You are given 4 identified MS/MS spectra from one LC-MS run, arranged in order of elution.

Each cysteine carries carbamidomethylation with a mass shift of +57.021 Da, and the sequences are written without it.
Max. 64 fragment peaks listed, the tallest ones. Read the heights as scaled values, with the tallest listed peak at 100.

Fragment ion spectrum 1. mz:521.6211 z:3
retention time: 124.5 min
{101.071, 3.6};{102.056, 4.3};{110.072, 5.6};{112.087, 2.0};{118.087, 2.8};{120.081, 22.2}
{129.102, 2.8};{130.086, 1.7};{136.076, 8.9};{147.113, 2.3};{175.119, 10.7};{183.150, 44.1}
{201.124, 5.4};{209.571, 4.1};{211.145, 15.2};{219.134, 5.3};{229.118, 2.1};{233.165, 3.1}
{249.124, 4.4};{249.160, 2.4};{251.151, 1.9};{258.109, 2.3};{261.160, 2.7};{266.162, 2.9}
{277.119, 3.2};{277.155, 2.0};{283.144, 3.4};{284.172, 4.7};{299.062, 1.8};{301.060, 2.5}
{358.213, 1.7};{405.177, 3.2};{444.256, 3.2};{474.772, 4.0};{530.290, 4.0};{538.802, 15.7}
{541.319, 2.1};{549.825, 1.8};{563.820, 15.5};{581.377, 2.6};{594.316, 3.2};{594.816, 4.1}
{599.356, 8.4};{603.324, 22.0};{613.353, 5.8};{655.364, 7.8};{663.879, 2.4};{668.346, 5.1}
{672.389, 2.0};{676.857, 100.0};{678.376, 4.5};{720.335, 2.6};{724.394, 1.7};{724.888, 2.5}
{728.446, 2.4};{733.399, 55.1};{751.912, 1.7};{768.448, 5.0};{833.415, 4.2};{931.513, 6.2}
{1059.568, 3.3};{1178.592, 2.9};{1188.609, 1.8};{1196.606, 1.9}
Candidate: PLFEQYINNLRR
Estimated confidence: very high
Precursor mass error: +3.2 ppm
Peak labels: 676.857: y10^2, 733.399: y11^2, 183.150: a2, 120.081: immonium F, 603.324: y9^2, 538.802: y8^2, 211.145: b2, 175.119: y1, 136.076: immonium Y, 655.364: y5-NH3, 931.513: y7-NH3, 668.346: y10-NH3^2, 768.448: y6-NH3, 249.124: int FE-CO, 102.056: immonium E, 594.816: y9-NH3^2, 530.290: y8-NH3^2, 474.772: y7^2, 101.071: immonium Q, 1059.568: y8-NH3, 594.316: y9-H2O^2, 405.177: int FEQ, 277.119: int FE, 233.165: int LF-CO, 261.160: int LF, 724.888: y11-NH3^2, 249.160: int YI-CO, 258.109: int EQ, 541.319: y4-NH3, 277.155: int YI, 672.389: y5, 112.087: immonium R-NH3, 1188.609: y9-NH3, 724.394: y11-H2O^2, 358.213: b3

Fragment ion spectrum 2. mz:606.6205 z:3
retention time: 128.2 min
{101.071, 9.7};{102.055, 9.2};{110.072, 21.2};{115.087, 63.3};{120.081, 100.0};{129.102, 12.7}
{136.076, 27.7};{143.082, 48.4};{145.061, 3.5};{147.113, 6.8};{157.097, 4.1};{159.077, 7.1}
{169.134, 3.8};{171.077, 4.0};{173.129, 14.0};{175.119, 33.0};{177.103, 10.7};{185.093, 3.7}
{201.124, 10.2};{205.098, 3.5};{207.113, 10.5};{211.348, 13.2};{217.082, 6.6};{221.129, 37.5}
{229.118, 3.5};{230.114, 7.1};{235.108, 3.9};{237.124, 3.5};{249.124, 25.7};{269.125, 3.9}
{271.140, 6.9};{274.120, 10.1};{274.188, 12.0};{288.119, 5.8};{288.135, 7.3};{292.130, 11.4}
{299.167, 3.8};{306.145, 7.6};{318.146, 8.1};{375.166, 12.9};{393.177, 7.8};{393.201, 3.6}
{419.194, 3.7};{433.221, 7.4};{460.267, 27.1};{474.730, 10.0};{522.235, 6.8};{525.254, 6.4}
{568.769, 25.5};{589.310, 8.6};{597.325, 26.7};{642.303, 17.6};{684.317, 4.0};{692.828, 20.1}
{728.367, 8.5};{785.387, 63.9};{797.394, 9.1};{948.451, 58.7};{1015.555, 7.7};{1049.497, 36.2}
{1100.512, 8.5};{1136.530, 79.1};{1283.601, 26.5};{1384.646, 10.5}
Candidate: AASGFTFSSYAMHWVR
Estimated confidence: very high
Precursor mass error: +2.3 ppm
Peak labels: 120.081: immonium F, 1136.530: y9, 115.087: a2, 143.082: b2, 221.129: int FT-CO, 1049.497: y8, 175.119: y1, 136.076: immonium Y, 460.267: y3, 597.325: y4, 1283.601: y10, 249.124: int FT, 568.769: y9^2, 110.072: immonium H, 692.828: y11^2, 642.303: y10^2, 274.188: y2, 292.130: int SGF, 177.103: int GF-CO, 1384.646: y11, 207.113: int FS-CO, 274.120: int SGF-H2O, 728.367: y5, 393.177: int SGFT, 306.145: int GFT, 288.135: int GFT-H2O, 159.077: int AS, 230.114: b3, 525.254: y8^2, 684.317: y11-NH3^2, 269.125: b4-H2O, 235.108: int FS, 299.167: y4^2, 145.061: int SG, 205.098: int GF

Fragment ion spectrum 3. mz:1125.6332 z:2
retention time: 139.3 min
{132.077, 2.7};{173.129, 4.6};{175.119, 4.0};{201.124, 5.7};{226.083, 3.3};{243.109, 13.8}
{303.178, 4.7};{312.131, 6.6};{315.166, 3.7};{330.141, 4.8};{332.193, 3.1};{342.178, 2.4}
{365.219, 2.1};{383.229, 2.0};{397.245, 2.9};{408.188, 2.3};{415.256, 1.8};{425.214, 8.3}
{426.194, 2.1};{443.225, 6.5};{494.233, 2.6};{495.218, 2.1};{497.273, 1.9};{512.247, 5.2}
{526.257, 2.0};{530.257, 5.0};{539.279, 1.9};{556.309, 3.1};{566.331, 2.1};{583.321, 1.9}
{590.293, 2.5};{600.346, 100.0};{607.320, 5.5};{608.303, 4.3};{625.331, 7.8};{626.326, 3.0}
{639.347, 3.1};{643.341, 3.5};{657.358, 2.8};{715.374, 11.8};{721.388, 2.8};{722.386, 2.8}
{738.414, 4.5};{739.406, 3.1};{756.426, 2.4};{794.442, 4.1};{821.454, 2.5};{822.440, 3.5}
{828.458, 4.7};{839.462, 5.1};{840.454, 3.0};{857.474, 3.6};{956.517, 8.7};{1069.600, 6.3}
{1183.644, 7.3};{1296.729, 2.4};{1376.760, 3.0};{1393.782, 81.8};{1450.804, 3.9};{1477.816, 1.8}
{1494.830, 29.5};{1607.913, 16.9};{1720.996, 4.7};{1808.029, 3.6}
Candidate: TVNQSLLTPLNLQIDPSIQR
Estimated confidence: very high
Precursor mass error: +6.2 ppm
Peak labels: 600.346: y5, 1393.782: y12, 1494.830: y13, 1607.913: y14, 243.109: int NQ, 715.374: y6, 956.517: y8, 425.214: b4-H2O, 625.331: b6-H2O, 1183.644: y10, 312.131: int NQS-H2O, 443.225: b4, 1069.600: y9, 201.124: b2, 512.247: b5-H2O, 839.462: b8-H2O, 530.257: b5, 330.141: int NQS, 828.458: y7, 1720.996: y15, 303.178: y2, 173.129: a2, 738.414: b7-H2O, 175.119: y1, 315.166: b3, 1808.029: y16, 857.474: b8, 643.341: b6, 739.406: b7-NH3, 1376.760: y12-NH3, 840.454: b8-NH3, 756.426: b7, 342.178: int VNQ, 1296.729: y11, 426.194: b4-NH3, 566.331: int PLNLQ, 583.321: y5-NH3, 1477.816: y13-NH3, 415.256: int SLLT

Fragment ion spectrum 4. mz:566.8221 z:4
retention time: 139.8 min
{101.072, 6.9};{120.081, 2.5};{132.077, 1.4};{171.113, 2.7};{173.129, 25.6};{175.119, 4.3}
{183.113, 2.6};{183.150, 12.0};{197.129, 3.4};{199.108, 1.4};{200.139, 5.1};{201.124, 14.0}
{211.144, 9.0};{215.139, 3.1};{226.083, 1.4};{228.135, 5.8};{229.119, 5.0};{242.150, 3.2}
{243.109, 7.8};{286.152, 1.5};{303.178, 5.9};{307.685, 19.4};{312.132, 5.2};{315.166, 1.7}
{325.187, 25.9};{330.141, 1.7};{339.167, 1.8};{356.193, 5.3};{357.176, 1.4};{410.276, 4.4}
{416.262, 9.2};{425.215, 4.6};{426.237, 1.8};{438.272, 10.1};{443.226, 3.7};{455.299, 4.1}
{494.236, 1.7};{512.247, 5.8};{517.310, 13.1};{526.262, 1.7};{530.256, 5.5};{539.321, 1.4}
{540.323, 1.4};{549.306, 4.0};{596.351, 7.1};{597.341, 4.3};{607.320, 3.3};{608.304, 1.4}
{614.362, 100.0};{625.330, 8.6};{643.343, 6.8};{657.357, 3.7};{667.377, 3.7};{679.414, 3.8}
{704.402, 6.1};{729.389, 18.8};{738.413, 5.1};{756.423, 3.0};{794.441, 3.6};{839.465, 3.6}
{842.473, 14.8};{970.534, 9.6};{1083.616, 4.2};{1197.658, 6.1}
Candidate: TVNQSLLTPLNLQIDPTIQR
Estimated confidence: very high
Precursor mass error: +2.5 ppm
Peak labels: 614.362: y5, 325.187: int PLN, 173.129: a2, 307.685: y5^2, 729.389: y6, 842.473: y7, 201.124: b2, 517.310: y4, 183.150: int PL-CO, 438.272: int PLNL, 970.534: y8, 416.262: y3, 211.144: int PL, 625.330: b6-H2O, 243.109: int NQ, 596.351: y5-H2O, 101.072: immonium Q, 643.343: b6, 704.402: y12^2, 1197.658: y10, 303.178: y2, 512.247: b5-H2O, 228.135: int LN, 530.256: b5, 356.193: y6-H2O^2, 312.132: int NQS-H2O, 200.139: int LN-CO, 738.413: b7-H2O, 229.119: int ID, 425.215: b4-H2O, 597.341: y5-NH3, 175.119: y1, 1083.616: y9, 679.414: int PLNLQI, 443.226: b4, 839.465: b8-H2O, 197.129: int LT-H2O, 242.150: int LQ, 215.139: int LT, 756.423: b7, 171.113: int TP-CO, 183.113: b2-H2O, 426.237: int TPLN, 315.166: b3, 330.141: int NQS, 286.152: y2-NH3, 199.108: int TP, 357.176: int QID

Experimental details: The biological source of the sample is Homo sapiens. The sample: material: stimulated saliva; extract: LysC and trypsin digest; method: nano-LC C18 reversed phase, Q Exactive HF, top12 DDA HCD. Fragmentation method: HCD.